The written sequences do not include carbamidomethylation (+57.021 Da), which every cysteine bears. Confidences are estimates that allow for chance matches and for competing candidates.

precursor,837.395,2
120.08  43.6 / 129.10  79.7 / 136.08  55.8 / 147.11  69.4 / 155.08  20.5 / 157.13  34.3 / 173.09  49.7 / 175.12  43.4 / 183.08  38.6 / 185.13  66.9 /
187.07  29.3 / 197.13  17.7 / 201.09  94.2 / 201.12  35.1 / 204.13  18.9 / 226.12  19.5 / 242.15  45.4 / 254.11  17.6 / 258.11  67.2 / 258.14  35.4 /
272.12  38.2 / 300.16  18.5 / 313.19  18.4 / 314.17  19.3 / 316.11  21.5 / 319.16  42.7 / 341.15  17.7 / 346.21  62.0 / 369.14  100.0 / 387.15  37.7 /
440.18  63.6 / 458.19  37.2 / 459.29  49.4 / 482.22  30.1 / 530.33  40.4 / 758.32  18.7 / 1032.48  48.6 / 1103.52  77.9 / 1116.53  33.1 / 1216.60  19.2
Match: EAADALAEDEEALAQK (confident)
Formula: C69H112N18O30 | Theoretical neutral mass: 1672.7792 Da | Share of listed intensity explained: 74% | From protein: Cathepsin propeptide inhibitor domain-containing protein (PHATRDRAFT_42494, B7FRH5) | Taxon: Phaeodactylum tricornutum | Order taken from the database: E1-A2, E8-E11, A14-Q15
Fragment annotation:
120.08  43.6 = none / 129.10  79.7 = y_1-H2O / 136.08  55.8 = none / 147.11  69.4 = y_1 / 155.08  20.5 = none / 157.13  34.3 = int. AL-CO / 173.09  49.7 = a_2 / 175.12  43.4 = none / 183.08  38.6 = b_2-H2O / 185.13  66.9 = int. AL /
187.07  29.3 = int. AD / 197.13  17.7 = none / 201.09  94.2 = b_2 / 201.12  35.1 = none / 204.13  18.9 = none / 226.12  19.5 = none / 242.15  45.4 = none / 254.11  17.6 = b_3-H2O / 258.11  67.2 = int. AAD / 258.14  35.4 = y_2-NH3 /
272.12  38.2 = b_3 / 300.16  18.5 = int. DAL / 313.19  18.4 = int. LAQ / 314.17  19.3 = int. LAE / 316.11  21.5 = int. AED / 319.16  42.7 = none / 341.15  17.7 = none / 346.21  62.0 = y_3 / 369.14  100.0 = b_4-H2O / 387.15  37.7 = b_4 /
440.18  63.6 = b_5-H2O / 458.19  37.2 = b_5 / 459.29  49.4 = y_4 / 482.22  30.1 = none / 530.33  40.4 = y_5 / 758.32  18.7 = none / 1032.48  48.6 = y_9 / 1103.52  77.9 = y_10 / 1116.53  33.1 = none / 1216.60  19.2 = y_11

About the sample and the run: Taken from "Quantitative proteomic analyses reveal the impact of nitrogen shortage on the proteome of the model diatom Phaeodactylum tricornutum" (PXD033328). The sample derives from Phaeodactylum tricornutum. The sample: strain: Pt1 CCMP2561; material: cells; time: 7 days. Enzyme: trypsin. The fragmentation method was HCD, and the measurements were made on Q Exactive HF.